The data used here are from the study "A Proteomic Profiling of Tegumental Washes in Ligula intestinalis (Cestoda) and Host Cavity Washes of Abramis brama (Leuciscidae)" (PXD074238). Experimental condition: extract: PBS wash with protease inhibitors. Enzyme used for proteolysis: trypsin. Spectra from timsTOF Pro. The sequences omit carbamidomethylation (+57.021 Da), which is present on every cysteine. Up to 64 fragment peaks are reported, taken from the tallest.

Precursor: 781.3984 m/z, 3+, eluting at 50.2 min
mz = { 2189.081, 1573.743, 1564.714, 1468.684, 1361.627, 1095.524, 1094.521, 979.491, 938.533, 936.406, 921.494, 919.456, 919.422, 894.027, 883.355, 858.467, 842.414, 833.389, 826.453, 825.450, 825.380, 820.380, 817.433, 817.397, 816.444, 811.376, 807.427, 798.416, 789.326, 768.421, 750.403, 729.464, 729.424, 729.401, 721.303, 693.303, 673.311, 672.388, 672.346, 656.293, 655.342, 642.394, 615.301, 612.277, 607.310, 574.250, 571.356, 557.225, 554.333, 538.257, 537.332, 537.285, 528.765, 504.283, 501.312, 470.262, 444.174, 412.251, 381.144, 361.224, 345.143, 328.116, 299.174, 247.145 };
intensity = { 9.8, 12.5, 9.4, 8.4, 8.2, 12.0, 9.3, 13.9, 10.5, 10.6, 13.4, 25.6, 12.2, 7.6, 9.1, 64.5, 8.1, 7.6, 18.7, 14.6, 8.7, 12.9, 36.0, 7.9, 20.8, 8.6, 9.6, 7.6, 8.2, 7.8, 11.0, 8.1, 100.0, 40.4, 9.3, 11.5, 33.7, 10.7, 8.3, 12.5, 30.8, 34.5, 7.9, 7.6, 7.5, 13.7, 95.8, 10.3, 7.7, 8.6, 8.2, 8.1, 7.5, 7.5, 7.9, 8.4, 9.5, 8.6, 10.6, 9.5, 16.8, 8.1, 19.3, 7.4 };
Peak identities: b(3) = 299.174 | int ESQ = 345.143 | y(3) = 361.224 | b(4) = 412.251 | int INEL = 470.262 | y(10)-NH3 2+ = 528.765 | y(10) 2+ = 537.285 | y(5)-NH3 = 554.333 | y(5) = 571.356 | y(6) = 642.394 | b(6) = 655.342 | y(7) = 729.424 | b(7)-H2O = 750.403 | b(7) = 768.421 | b(8)-H2O = 807.427 | b(8) = 825.450 | y(8) = 858.467 | b(9)-NH3 = 921.494 | b(9) = 938.533
Peptide call: VQAINELGLSDESQESAPLSVR
Confidence: secure
Also possible: nothing close
Modified residues: none
Molecular formula: C98H164N28O38
Monoisotopic mass: 2341.1761 Da
Share of listed intensity explained: 47%
Bonds covered: 12 of 21
Precursor neutral mass: 2341.173 Da